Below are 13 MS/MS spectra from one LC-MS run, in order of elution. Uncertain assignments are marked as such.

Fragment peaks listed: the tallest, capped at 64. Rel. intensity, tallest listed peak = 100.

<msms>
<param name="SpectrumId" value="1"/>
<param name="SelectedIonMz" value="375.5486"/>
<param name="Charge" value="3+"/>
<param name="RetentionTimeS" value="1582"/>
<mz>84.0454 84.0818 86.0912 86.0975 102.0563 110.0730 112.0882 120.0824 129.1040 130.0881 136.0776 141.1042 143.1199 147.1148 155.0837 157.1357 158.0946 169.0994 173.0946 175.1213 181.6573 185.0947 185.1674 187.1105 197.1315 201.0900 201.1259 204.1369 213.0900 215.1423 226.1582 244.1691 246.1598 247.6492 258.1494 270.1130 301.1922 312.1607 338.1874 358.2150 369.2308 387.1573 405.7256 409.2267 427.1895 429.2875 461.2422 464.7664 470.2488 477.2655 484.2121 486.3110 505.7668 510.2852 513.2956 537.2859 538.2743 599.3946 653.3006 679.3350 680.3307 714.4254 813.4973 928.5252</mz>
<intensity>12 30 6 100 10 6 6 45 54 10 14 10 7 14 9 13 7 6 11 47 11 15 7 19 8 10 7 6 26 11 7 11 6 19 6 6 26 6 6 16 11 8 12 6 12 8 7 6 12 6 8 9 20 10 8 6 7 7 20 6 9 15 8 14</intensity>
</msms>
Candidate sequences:
1. VPDVDIK[Carbamidomethyl]GPK	60%
2. VPDVD[Carbamidomethyl]IKGPK	10%
The fragments leave the site open.
Interpreted peaks (top candidate): immonium K-NH3 at 84.0818, immonium L/I at 86.0975, y1-H2O at 129.1040, y1-NH3 at 130.0881, y1 at 147.1148, b2 at 197.1315, y2-H2O at 226.1582, y2 at 244.1691, y3 at 301.1922, b3 at 312.1607, int(PDVD) at 427.1895, y8^2+ at 464.7664, y4 at 486.3110, y9^2+ at 513.2956, y5 at 599.3946, y6 at 714.4254, y7 at 813.4973, y8 at 928.5252

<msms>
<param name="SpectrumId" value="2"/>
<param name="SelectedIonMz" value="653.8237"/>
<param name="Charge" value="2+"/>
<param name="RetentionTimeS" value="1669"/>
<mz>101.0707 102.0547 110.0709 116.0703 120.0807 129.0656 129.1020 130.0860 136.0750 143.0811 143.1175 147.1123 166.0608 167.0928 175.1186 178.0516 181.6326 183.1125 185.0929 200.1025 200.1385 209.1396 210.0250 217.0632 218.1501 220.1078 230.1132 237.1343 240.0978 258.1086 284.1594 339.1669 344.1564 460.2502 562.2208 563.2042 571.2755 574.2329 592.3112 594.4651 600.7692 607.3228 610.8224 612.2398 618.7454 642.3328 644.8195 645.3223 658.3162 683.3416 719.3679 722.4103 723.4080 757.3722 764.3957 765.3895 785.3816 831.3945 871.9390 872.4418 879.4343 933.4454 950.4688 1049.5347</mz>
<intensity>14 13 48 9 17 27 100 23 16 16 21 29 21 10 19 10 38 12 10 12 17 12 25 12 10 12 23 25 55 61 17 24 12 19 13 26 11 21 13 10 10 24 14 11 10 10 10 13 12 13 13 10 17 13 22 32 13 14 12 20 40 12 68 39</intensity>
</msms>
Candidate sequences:
1. EQVANSAFVE[Carbamidomethyl]R	75%
Interpreted peaks: immonium Q at 101.0707, a1 at 102.0547, immonium F at 120.0807, y1 at 175.1186, a2 at 230.1132, b2-H2O at 240.0978, b2 at 258.1086, b3-H2O at 339.1669, y2-NH3 at 344.1564, y3 at 460.2502, y4 at 607.3228, prec-H2O^2+ at 644.8195, prec-H2O^2+ iso1 at 645.3223, y6 at 765.3895, y7 at 879.4343, y8-NH3 at 933.4454, y8 at 950.4688, y9 at 1049.5347

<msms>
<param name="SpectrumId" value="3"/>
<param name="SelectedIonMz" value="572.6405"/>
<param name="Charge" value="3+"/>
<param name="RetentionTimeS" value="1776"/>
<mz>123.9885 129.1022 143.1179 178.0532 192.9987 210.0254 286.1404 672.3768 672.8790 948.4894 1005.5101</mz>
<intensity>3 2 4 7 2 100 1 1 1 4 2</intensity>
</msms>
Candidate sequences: no reliable match

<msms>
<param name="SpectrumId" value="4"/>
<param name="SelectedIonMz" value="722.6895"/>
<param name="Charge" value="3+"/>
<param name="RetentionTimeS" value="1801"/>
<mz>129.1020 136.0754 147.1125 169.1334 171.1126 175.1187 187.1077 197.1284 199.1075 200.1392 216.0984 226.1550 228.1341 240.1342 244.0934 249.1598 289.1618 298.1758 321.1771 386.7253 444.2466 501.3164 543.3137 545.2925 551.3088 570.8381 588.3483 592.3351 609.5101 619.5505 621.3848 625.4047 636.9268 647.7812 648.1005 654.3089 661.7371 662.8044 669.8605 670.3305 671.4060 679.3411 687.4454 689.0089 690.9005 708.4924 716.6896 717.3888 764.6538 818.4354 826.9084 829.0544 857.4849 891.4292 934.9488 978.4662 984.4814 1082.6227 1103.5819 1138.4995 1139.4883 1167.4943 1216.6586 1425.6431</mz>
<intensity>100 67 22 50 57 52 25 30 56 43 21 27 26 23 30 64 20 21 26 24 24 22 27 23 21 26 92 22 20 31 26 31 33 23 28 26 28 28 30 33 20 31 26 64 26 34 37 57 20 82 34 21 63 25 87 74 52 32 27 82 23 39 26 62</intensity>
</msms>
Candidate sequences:
1. TPVSEKVTK[Carboxymethyl]C[Carbamidomethyl]C[Carbamidomethyl]TESLVNR	75%
Interpreted peaks: a2 at 171.1126, y1 at 175.1187, b2 at 199.1075, y2 at 289.1618, b3 at 298.1758, int(VSEK) at 444.2466, y4 at 501.3164, y5 at 588.3483, y10^2+ at 662.8044, y17^3+ at 689.0089, prec-H2O^3+ at 716.6896, y6 at 717.3888, y7 at 818.4354, y13^2+ at 826.9084, y14^2+ at 891.4292, y15^2+ at 934.9488, y8 at 978.4662, y16^2+ at 984.4814, y9 at 1138.4995, y11 at 1425.6431

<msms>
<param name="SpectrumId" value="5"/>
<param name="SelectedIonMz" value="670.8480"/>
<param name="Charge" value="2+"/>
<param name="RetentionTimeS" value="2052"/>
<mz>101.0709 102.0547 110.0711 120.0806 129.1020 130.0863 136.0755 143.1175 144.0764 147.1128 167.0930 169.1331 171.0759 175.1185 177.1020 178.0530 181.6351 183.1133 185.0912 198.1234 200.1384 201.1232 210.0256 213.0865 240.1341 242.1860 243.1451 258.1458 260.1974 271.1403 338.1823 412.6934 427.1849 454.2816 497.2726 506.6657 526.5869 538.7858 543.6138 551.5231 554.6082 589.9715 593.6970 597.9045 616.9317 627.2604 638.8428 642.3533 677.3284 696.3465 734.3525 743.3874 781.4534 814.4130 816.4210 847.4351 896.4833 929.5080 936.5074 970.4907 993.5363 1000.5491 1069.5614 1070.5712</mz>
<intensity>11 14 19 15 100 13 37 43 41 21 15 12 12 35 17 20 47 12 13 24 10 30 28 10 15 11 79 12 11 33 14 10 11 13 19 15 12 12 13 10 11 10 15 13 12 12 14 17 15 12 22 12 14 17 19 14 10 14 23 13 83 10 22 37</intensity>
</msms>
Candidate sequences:
1. ISM[Oxidation]PDVDLH[Carbamidomethyl]IK	35%
2. ISM[Oxidation]PDVDLH[Carbamidomethyl]LK	35%
Mass alone cannot separate the I and L versions.
Interpreted peaks (top candidate): immonium H at 110.0711, y1-H2O at 129.1020, y1-NH3 at 130.0863, y1 at 147.1128, b2-H2O at 183.1133, b2 at 201.1232, y2-H2O at 242.1860, y2 at 260.1974, y3 at 454.2816, y8^2+ at 497.2726, y6 at 781.4534, y7 at 896.4833, y8 at 993.5363

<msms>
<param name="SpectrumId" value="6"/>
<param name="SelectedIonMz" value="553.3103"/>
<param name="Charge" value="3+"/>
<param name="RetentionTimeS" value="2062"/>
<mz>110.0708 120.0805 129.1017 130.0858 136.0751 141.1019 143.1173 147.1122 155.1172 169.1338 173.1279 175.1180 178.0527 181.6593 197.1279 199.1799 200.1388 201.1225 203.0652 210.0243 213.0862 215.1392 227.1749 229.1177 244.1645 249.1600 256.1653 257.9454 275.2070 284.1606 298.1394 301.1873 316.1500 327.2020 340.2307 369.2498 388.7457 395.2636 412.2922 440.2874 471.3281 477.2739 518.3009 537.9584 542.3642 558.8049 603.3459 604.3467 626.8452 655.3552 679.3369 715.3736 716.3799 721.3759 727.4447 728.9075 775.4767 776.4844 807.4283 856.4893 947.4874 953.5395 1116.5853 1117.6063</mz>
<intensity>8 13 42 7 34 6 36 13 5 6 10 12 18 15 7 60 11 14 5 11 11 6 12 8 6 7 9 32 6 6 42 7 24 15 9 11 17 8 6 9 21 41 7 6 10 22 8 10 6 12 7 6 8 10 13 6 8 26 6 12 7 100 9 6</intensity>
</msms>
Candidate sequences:
1. LIN[Deamidated]SLYPEGQAPVKK	95%
Mods: deamidation on N3 | Molecular formula: C76H124N18O23 | Precursor error: +0.2 ppm | Cleavages seen: 9 of 14 | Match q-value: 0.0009 | Protein match: Transgelin-2 (Tagln2, Q9WVA4) | Order taken from the database: N3-L5, G9-Q10, P12-V13
Interpreted peaks: y1-H2O at 129.1017, y1-NH3 at 130.0858, immonium Y at 136.0751, y1 at 147.1122, int(PV-CO) at 169.1338, int(SL-CO) at 173.1279, int(PV) at 197.1279, a2 at 199.1799, int(SL) at 201.1225, int(N[Deamidated]S) at 203.0652, b2 at 227.1749, int(IN[Deamidated]) at 229.1177, y2 at 275.2070, int(IN[Deamidated]S-H2O) at 298.1394, int(IN[Deamidated]S) at 316.1500, y6-NH3^2+ at 327.2020, y4 at 471.3281, y9^2+ at 477.2739, y5 at 542.3642, y10^2+ at 558.8049, y13^2+ at 716.3799, y7 at 727.4447, y8 at 856.4893, y9 at 953.5395

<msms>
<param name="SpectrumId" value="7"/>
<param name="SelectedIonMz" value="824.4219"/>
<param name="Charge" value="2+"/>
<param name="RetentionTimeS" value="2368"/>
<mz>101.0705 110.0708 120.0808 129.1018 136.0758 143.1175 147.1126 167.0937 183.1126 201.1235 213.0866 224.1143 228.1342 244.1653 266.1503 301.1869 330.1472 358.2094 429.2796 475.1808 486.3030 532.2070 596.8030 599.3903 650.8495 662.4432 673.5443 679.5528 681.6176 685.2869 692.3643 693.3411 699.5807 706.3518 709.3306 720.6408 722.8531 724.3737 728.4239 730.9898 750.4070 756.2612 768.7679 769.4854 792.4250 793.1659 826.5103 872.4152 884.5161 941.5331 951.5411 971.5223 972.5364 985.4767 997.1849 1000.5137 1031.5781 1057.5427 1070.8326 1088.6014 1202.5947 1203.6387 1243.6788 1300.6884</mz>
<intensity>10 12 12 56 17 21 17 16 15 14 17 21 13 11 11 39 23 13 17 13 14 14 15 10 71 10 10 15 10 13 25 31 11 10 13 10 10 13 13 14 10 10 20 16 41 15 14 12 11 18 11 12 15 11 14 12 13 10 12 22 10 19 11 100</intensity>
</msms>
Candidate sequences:
1. ISM[Oxidation]PDFDLNLK[Carbamidomethyl]GPK	65%
Interpreted peaks: immonium F at 120.0808, y1-H2O at 129.1018, y1 at 147.1126, b2-H2O at 183.1126, b2 at 201.1235, y2 at 244.1653, y3 at 301.1869, b3-H2O at 330.1472, int(PDFD) at 475.1808, y4 at 486.3030, y5 at 599.3903, y11^2+ at 650.8495, y12-CH4SO^2+ at 692.3643, y12^2+ at 724.3737, prec-CH4SO^2+ at 792.4250, y7 at 826.5103, y8 at 941.5331, y9 at 1088.6014, y10 at 1203.6387, y11 at 1300.6884

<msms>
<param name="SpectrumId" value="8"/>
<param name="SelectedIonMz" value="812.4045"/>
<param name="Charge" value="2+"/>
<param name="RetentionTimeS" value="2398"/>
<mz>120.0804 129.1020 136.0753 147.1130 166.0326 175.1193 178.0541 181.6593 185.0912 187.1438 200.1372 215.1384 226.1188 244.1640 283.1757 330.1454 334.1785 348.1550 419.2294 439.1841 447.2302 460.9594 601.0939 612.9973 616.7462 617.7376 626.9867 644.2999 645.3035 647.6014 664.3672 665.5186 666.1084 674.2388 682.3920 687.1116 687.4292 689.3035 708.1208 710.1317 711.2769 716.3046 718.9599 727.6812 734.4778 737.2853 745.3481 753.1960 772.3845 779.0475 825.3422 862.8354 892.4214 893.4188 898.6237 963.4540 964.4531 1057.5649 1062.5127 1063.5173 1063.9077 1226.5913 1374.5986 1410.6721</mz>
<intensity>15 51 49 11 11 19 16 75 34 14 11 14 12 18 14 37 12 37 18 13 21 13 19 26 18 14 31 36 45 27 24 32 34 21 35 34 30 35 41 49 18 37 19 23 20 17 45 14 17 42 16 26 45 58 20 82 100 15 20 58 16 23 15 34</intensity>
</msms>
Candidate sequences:
1. ITPSYVAFTPE[Carbamidomethyl]GER	35%
2. ITPSYVAFTPEGE[Carbamidomethyl]R	35%
The fragments leave the site open.
Interpreted peaks (top candidate): immonium F at 120.0804, immonium Y at 136.0753, y1 at 175.1193, a2 at 187.1438, b2 at 215.1384, y5 at 644.2999, y6 at 745.3481, y7 at 892.4214, y8 at 963.4540, y9 at 1062.5127

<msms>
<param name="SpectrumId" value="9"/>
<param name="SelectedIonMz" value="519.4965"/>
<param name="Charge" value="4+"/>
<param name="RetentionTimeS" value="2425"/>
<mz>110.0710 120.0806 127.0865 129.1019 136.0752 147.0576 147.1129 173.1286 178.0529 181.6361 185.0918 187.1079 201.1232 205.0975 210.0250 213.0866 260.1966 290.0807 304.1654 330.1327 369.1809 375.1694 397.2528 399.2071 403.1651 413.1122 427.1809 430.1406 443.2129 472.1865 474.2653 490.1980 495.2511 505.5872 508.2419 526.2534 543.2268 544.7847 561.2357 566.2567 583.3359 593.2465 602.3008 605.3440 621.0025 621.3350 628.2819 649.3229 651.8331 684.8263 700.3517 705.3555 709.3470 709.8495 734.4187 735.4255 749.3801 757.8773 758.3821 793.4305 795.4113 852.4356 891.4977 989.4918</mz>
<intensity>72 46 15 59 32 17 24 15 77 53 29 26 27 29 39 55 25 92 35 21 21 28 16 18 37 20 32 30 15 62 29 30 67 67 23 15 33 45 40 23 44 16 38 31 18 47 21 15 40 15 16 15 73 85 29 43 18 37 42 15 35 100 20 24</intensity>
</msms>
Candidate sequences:
1. [Carbamyl]-MDISAPDVDVHGPDWHLK	70%
Interpreted peaks: immonium H at 110.0710, y1-H2O at 129.1019, a1 at 147.0576, y1 at 147.1129, int(IS-CO) at 173.1286, int(PD-CO) at 185.0918, int(IS) at 201.1232, int(PD) at 213.0866, y2 at 260.1966, b2 at 290.0807, int(DVD) at 330.1327, a3 at 375.1694, y3 at 397.2528, b3 at 403.1651, int(PDVD) at 427.1809, b4-H2O at 472.1865, b4 at 490.1980, y8^2+ at 495.2511, y13^3+ at 505.5872, int(PDVDV) at 526.2534, b5-H2O at 543.2268, y9^2+ at 544.7847, b5 at 561.2357, y4 at 583.3359, y10^2+ at 602.3008, y11^2+ at 651.8331, y12^2+ at 709.3470, y12^2+ iso1 at 709.8495, y13^2+ at 757.8773, y13^2+ iso1 at 758.3821, y6 at 795.4113, y7 at 852.4356, y8 at 989.4918

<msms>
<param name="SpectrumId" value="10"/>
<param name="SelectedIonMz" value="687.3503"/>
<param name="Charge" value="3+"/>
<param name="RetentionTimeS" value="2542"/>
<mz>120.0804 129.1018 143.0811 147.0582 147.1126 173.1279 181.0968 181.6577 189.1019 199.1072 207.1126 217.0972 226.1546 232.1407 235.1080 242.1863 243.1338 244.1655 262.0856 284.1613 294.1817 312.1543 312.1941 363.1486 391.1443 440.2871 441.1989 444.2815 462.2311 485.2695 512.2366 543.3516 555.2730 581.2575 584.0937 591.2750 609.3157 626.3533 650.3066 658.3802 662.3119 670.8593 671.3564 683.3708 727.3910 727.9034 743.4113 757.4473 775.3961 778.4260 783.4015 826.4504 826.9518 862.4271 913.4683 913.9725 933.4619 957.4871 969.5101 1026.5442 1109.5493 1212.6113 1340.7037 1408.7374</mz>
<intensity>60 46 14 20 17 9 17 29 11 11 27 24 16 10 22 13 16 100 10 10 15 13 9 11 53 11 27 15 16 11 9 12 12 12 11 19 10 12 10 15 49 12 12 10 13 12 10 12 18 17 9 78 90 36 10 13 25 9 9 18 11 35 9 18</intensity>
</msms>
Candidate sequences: not identified

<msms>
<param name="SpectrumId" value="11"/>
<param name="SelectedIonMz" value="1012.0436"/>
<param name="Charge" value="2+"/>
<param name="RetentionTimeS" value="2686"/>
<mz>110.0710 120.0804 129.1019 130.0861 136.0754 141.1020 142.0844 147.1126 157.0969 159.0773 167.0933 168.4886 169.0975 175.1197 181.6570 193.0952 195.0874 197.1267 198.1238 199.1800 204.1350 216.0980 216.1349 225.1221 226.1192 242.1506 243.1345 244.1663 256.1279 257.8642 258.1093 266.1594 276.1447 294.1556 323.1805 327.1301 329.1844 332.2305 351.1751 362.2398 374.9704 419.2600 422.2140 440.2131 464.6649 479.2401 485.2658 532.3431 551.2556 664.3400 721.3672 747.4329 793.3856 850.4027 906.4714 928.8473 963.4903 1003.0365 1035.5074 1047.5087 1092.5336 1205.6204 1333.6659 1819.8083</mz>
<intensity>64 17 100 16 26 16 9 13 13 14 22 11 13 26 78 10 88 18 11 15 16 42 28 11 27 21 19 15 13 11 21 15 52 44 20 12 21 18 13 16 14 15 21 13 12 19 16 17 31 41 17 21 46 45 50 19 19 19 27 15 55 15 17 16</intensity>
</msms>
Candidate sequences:
1. HGVQELEIELQSQLSK[Carbamidomethyl]K	70%
Interpreted peaks: immonium H at 110.0710, y1-H2O at 129.1019, y1-NH3 at 130.0861, y1 at 147.1126, a2 at 167.0933, b2 at 195.0874, a3 at 266.1594, b3-H2O at 276.1447, b3 at 294.1556, y2 at 332.2305, y3 at 419.2600, b4 at 422.2140, y4 at 532.3431, b5 at 551.2556, b6 at 664.3400, y6 at 747.4329, b7 at 793.3856, b8 at 906.4714, prec-H2O^2+ at 1003.0365, b9 at 1035.5074

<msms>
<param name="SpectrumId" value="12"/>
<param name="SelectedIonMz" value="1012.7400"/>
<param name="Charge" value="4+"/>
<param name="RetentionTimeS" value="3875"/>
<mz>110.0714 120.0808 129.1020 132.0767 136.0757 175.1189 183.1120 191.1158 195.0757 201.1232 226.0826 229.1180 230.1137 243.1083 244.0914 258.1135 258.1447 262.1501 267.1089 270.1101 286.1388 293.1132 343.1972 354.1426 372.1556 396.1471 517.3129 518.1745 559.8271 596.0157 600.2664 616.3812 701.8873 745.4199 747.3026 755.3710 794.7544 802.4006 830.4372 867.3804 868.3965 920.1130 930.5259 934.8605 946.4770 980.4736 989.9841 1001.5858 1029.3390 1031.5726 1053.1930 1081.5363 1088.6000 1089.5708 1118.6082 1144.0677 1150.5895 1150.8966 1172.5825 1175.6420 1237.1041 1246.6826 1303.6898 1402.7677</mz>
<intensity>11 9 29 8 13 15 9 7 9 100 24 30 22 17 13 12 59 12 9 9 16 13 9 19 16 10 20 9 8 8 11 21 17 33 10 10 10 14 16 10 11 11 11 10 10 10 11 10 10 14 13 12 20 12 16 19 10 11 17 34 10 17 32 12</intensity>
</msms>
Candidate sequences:
1. DIENQYETQITQIEHEVSSSGQEVQSSAK[Carbamidomethyl]EVTQLR	35%
Interpreted peaks: immonium H at 110.0714, immonium Y at 136.0757, y1 at 175.1189, a2 at 201.1232, b2 at 229.1180, int(TQI) at 343.1972, y4 at 517.3129, b5 at 600.2664, y5 at 616.3812, y12^2+ at 701.8873, y6 at 745.4199, y14^2+ at 830.4372, y7 at 930.5259, y18-H2O^2+ at 980.4736, y8 at 1001.5858, y9 at 1088.6000, y10 at 1175.6420, y11 at 1303.6898, y12 at 1402.7677

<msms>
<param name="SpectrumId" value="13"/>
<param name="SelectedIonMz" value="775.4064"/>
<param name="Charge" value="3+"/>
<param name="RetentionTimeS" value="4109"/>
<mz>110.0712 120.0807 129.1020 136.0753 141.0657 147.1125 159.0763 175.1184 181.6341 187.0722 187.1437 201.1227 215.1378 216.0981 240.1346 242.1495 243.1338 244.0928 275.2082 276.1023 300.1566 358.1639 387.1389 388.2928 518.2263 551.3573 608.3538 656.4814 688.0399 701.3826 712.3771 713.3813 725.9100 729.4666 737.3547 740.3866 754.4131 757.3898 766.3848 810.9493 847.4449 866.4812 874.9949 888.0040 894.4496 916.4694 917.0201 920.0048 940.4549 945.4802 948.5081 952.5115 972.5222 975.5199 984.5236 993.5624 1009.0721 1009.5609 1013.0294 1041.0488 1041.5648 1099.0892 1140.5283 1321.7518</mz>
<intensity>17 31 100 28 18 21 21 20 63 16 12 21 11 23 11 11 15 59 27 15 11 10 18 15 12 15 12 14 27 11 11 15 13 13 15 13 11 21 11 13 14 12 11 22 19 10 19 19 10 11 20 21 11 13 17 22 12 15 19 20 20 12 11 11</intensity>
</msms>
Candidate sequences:
1. ADLEM[Oxidation]QIE[Carbamidomethyl]SLKEELAYLKK	50%
2. ADLE[Carbamidomethyl]M[Oxidation]QIESLKEELAYLKK	5%
3. ADLEM[Oxidation]QIESLK[Carbamidomethyl]EELAYLKK	5%
The fragments leave the site open.
Interpreted peaks (top candidate): y1-H2O at 129.1020, immonium Y at 136.0753, y1 at 147.1125, a2 at 159.0763, b2 at 187.0722, y2 at 275.2082, b3 at 300.1566, int(DLE) at 358.1639, y3 at 388.2928, int(LEM[Oxidation]Q) at 518.2263, y4 at 551.3573, y17^3+ at 713.3813, y12^2+ at 754.4131, y13^2+ at 810.9493, y14-NH3^2+ at 866.4812, y14^2+ at 874.9949, y15^2+ at 948.5081, y8 at 993.5624, y16^2+ at 1013.0294, y11 at 1321.7518

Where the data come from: The sample was obtained from Mus musculus. Sample conditions: material: keratinocytes; genotype: Cre-inducible TurboID-MAP3K1 transgenic. The protease here was trypsin. Spectra were recorded on Orbitrap Eclipse using HCD fragmentation.